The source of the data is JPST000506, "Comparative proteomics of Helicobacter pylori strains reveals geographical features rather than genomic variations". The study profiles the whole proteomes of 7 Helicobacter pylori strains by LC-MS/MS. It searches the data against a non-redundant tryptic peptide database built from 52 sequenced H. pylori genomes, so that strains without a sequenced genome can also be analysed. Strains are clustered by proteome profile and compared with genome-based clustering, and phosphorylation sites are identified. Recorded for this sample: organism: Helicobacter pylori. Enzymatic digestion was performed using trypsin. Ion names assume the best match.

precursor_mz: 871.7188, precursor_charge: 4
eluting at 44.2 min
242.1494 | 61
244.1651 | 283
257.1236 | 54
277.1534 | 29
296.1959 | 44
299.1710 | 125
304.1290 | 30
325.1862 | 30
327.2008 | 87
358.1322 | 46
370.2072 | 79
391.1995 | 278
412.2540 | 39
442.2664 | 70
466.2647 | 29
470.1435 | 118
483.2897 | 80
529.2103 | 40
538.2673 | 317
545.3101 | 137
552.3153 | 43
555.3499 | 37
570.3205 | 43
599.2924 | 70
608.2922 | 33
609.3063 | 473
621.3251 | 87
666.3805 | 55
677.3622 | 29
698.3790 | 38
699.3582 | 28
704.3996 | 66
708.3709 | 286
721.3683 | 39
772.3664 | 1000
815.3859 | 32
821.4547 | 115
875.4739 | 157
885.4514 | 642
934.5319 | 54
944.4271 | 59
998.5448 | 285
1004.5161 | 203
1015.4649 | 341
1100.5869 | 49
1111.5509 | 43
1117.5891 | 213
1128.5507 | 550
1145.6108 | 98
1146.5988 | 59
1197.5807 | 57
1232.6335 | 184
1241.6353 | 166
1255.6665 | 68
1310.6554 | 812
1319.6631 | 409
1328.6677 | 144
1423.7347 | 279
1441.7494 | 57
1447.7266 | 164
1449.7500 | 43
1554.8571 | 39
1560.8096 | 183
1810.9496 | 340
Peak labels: y2 +PK at 244.1651, y3 +M(+15.99) at 391.1995, y4 +F at 538.2673, y5 +A at 609.3063, y6 +Y at 772.3664, y7 +L at 885.4514, y8 +L at 998.5448, y9 +F at 1145.6108, y10 +S at 1232.6335, y11 +S at 1319.6631, y12 +Q at 1447.7266, y13 +L at 1560.8096, b3 +NNE at 358.1322, b7 at 815.3859, b8 +E at 944.4271, b9 +A at 1015.4649, b10 +L at 1128.5507, b11 +L at 1241.6353, b11 2+ at 621.3251, b12 +S at 1328.6677, b13 +L at 1441.7494, b17 at 1810.9496, y3-CH4SO at 327.2008, y5-CH4SO at 545.3101, y6-CH4SO at 708.3709, y7-CH4SO at 821.4547, y8-CH4SO at 934.5319, y11-CH4SO at 1255.6665, b12-H2O at 1310.6554, b13-H2O at 1423.7347, LQ internal at 242.1494, ANA internal at 257.1236, LY internal at 277.1534, IAN internal at 299.1710, IANA internal at 370.2072, LIAN internal at 412.2540, KLEA internal at 442.2664, YAFM(+15.99) internal at 529.2103
Match: NNESEKLEALLSLIANALLQSSFLLYAFM(+15.99)PK
Assignment confidence: firm, 99%
Modified residues: oxidation on M29
Calculated mass: 3482.8371 Da
Mass error: +2.6 ppm
Explained intensity: 83%
Backbone bonds with an ion: 21 of 30
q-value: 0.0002
Protein: Methionine--tRNA ligase (metG, P56127)